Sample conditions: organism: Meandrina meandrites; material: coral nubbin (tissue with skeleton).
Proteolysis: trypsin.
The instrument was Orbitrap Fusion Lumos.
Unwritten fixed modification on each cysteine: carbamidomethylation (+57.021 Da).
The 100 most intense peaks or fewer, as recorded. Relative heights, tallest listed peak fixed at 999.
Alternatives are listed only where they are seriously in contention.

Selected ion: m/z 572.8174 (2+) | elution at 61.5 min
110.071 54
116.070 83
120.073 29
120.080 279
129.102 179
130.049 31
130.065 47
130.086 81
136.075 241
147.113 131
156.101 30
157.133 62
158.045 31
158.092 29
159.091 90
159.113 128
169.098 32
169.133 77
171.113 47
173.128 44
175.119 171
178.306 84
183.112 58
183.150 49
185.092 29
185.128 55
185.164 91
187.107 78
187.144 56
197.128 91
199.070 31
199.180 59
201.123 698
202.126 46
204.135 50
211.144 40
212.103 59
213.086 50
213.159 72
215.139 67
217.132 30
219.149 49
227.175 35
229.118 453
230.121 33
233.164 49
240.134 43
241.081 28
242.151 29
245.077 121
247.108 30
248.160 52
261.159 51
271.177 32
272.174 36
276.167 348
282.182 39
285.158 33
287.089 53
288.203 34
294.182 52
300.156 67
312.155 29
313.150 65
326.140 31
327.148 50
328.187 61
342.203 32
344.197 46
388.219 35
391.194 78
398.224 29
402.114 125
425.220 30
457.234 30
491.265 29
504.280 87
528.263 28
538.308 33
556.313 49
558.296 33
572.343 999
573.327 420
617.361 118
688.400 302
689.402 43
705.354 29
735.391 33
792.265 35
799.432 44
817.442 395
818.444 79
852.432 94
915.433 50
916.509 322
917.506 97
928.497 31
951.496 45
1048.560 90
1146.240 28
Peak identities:
* 175.119 = y1+ +R
* 276.167 = y2+ +T
* 391.194 = y3+ +D
* 504.280 = y4+ +L
* 617.361 = y5+ +L
* 688.400 = y6+ +A
* 817.442 = y7+ +E
* 916.509 = y8+ +V
* 229.118 = b2+ +DI
* 328.187 = b3+ +V
* 457.234 = b4+ +E
* 528.263 = b5+ +A
* 158.092 = y1-NH3+
* 799.432 = y7-H2O+
* 201.123 = a2+
* 300.156 = internal VEA
* 342.203 = internal IVE
* 202.126 = a2+ isotope
* 230.121 = b2+ isotope
* 689.402 = y6+ isotope
* 818.444 = y7+ isotope
* 917.506 = y8+ isotope
First choice: DIVEALLDTR
Confidence: very strong
PTMs: none
Elemental formula: C49H85N13O18
Explained intensity: 37%
Backbone bonds with an ion: 8 of 9
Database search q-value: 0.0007
Residues the ladder does not order: D1-I2